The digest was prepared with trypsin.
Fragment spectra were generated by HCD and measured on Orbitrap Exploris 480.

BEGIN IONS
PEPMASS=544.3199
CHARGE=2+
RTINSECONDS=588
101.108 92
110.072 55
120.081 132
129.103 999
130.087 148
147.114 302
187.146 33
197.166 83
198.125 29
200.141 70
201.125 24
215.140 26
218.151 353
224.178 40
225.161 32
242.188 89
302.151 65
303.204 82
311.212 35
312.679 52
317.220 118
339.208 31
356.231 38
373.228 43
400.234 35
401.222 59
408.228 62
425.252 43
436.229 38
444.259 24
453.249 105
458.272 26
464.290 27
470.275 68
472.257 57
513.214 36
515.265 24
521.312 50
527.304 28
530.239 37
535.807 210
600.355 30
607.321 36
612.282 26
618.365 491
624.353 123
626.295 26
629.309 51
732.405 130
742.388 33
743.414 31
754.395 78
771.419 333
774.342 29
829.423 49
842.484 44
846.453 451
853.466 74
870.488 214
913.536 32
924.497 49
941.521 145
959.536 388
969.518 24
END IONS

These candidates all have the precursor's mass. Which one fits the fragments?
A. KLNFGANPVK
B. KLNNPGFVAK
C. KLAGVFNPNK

Result: B, KLNNPGFVAK. Matches (b and y ions) = 7 for A, 17 for B and 6 for C.

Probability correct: 99%
Ion assignments:
- y1-18, 129.103
- y6, 618.365
- y8, 846.453
- y9, 959.536
- y2, 218.151
- b7, 771.419
- y1, 147.114
- b8, 870.488
- precursor-17^2, 535.807
- y1-17, 130.087
- b9, 941.521
- immonium F, 120.081
- y7, 732.405
- b6, 624.353
- y3, 317.220
- b4-17, 453.249
- a1, 101.108
- b2, 242.188
- b7-17, 754.395
- b8-17, 853.466
- y2-18, 200.141
- b4, 470.275
- int. PGF, 302.151
- int. PGFV, 401.222
- int. PGFVA, 472.257
- b6^2, 312.679
- y5, 521.312
- y8-17, 829.423
- b9-17, 924.497
- b2-18, 224.178
- b3, 356.231
- b6-17, 607.321
- b2-17, 225.161
- a9, 913.536
- b3-17, 339.208
- y4, 464.290
- y2-17, 201.125